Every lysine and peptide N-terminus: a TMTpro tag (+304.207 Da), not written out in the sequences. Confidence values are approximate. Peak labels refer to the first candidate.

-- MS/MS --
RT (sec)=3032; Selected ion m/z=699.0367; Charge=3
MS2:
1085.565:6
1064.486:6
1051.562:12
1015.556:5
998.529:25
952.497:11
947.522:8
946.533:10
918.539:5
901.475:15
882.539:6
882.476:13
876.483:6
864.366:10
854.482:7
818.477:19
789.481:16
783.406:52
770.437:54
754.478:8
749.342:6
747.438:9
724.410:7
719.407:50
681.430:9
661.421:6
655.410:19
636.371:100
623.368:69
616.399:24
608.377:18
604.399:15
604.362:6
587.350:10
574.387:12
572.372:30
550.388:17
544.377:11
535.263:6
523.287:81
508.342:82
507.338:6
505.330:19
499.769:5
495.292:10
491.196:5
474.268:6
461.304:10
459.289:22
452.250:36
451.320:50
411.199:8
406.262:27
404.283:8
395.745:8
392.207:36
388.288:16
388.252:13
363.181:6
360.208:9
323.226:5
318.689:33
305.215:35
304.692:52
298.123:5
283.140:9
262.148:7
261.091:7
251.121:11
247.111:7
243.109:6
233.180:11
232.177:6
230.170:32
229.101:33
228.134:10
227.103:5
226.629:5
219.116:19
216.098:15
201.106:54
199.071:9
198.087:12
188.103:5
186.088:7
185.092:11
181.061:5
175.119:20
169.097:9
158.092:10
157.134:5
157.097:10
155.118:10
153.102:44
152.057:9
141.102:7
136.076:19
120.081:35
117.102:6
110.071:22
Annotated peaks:
  636.371 b3+
  508.342 y2+
  523.287 b2+
  623.368 y3+
  770.437 y4+
  783.406 b4+
  451.320 y1+
  719.407 b4-CH4SO+
  452.250 b1+
  305.215 tag ion
  120.081 imm F
  572.372 b3-CH4SO+
  998.529 y6+
  459.289 b2-CH4SO+
  818.477 b5-CH4SO+
  608.377 a3+
  901.475 y5+
  882.476 b5+
  946.533 b6-CH4SO+
  495.292 a2+
  854.482 a5+
  1085.565 y7+
  491.196 internal PMFD
  499.769 y6++
Best hit: M(+15.99)AIM(+15.99)VQSPMFDGK, very strong
Theoretical neutral mass: 2094.0809 Da
Mass error: +3.5 ppm
Intensity explained: 46%
Bonds covered: 12 of 12
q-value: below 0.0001
From protein: Poly [ADP-ribose] polymerase 1 (PARP1, P09874)

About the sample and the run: The material is from Homo sapiens. Conditions of this sample: strain: LNCaP; material: nuclear lysate. The proteins underwent trypsin digestion. These are HCD spectra acquired on Orbitrap Exploris 480.